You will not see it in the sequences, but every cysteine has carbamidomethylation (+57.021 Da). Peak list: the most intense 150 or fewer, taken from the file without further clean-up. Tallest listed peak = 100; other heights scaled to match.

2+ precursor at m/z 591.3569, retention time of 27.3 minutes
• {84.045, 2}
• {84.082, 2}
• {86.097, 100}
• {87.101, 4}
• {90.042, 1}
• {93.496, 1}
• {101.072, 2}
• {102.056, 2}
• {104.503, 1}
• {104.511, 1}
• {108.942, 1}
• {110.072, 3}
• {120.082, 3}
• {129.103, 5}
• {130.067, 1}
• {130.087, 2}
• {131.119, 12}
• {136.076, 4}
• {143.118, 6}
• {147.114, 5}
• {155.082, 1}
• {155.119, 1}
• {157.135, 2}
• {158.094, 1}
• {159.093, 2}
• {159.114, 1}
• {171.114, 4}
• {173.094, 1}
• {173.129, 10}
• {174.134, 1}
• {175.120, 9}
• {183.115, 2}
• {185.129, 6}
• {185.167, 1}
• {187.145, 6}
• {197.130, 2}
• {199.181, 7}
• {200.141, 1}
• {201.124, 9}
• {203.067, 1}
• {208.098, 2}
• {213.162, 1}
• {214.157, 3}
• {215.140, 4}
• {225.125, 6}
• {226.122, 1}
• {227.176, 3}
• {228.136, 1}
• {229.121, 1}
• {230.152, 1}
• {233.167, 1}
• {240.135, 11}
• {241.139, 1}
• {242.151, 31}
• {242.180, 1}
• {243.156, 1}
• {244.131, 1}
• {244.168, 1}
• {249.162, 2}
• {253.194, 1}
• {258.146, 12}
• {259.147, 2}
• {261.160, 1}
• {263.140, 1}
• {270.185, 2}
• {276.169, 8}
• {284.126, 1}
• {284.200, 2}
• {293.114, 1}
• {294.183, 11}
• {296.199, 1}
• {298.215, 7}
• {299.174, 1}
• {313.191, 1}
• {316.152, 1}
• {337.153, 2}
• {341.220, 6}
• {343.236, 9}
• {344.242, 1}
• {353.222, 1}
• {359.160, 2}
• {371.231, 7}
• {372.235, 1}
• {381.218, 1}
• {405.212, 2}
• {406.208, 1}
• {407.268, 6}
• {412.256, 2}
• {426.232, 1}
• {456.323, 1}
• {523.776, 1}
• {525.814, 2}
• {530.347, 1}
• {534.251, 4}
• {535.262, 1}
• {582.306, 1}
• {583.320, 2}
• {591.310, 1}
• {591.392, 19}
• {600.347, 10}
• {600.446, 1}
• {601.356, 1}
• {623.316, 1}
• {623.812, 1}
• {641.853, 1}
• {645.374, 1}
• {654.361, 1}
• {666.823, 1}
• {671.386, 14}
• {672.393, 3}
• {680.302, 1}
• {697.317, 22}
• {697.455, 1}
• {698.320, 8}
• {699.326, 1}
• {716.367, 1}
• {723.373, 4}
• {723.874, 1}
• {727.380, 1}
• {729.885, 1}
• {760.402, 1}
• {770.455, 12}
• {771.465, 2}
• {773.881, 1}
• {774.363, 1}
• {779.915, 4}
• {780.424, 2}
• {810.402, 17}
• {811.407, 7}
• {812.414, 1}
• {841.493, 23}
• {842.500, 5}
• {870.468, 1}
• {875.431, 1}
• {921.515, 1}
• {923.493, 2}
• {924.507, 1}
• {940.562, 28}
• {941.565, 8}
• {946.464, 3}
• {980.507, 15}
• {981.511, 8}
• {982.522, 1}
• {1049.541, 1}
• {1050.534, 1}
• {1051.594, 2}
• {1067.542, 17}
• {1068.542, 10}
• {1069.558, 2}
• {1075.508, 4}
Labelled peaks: 175.120 y1, 600.347 y5, 671.386 y6, 770.455 y7, 841.493 y8, 940.562 y9, 242.151 b2, 341.220 b3, 412.256 b4, 158.094 y1-NH3, 583.320 y5-NH3, 654.361 y6-NH3, 1051.594 y10-NH3, 225.125 b2-NH3, 214.157 a2, 143.118 internal VA-CO, 171.114 internal VA, 187.145 internal TL-CO, 197.130 internal TL-H2O, 200.141 internal QV-CO, 215.140 internal TL, 228.136 internal QV, 270.185 internal VAV, 299.174 internal QVA, 84.045 Imm-Q-NH3, 86.097 Imm-L/I, 101.072 Imm-Q, 87.101 Imm-L/I 13C, 243.156 b2 13C, 601.356 y5 13C, 672.393 y6 13C, 771.465 y7 13C, 842.500 y8 13C, 941.565 y9 13C
Matches: {"LQVAVAPNTLR": 0.99}
Mods: none | Chemical formula: C52H92N16O15 | Theoretical neutral mass: 1180.6928 Da | Matched intensity: 45% | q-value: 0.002 | Protein: Sialoadhesin (SIGLEC1, F7CN95) | Location: 1037-1047 | Protein's organism: Equus caballus | Observed mass: 1180.699 Da
Probably co-isolated: ISGLIYEETR, 2+, precursor 590.82. Ions: 201.124 b2, 258.146 b3, 276.169 y2, 371.231 b4, 405.212 y3, 534.251 y4, 697.317 y5, 810.402 y6, 923.493 y7, 980.507 y8, 1067.542 y9

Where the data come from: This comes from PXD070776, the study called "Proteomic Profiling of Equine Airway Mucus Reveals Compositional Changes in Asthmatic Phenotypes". The sample under study is from Equus caballus. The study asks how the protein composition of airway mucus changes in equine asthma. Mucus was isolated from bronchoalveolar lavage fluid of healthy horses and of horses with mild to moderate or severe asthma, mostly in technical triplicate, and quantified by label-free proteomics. Sample conditions: material: airway mucus from bronchoalveolar lavage fluid; extract: Alcian Blue precipitated mucus pellet, FASP tryptic digest. Cleaved with trypsin. Acquisition: HCD on Q Exactive HF.